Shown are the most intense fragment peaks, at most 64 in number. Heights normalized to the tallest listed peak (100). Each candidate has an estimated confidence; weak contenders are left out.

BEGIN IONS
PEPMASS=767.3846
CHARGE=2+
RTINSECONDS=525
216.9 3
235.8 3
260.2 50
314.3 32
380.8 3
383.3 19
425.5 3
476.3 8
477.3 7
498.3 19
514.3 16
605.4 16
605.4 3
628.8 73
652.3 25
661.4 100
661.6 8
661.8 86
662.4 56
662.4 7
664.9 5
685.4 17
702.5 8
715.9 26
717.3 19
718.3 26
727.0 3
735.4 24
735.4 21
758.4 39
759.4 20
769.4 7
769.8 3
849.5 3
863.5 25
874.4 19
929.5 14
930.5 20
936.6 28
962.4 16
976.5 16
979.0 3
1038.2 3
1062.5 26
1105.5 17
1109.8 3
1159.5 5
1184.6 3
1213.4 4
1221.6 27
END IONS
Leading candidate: LVTDENKEEESIK, 98%
Modified residues: none
Molecular formula: C64H108N16O27
Theoretical neutral mass: 1532.7570 Da
Share of listed intensity explained: 34%
Bonds covered: 7 of 12
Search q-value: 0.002
Precursor neutral mass: 1532.755 Da
Residues the ladder does not order: L1-V2, N6-E8, E10-S11, I12-K13
Assigned peaks: y11^2 at 661.4 | y2 at 260.2 | prec-18^2 at 758.4 | b3 at 314.3 | y11-18^2 at 652.3 | y6-17 at 717.3 | y9 at 1105.5 | y5 at 605.4 | y8 at 976.5 | b8 at 929.5 | y4 at 476.3 | a10 at 1159.5

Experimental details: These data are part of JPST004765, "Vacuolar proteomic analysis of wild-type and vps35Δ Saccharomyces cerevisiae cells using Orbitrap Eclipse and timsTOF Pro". Source species: Saccharomyces cerevisiae. Conditions of this sample: strain: BY4741; material: isolated vacuoles; genotype: vps35 deletion; time: stationary phase. The peptides come from proteins digested with trypsin. Fragment tolerance: 0.5 m/z.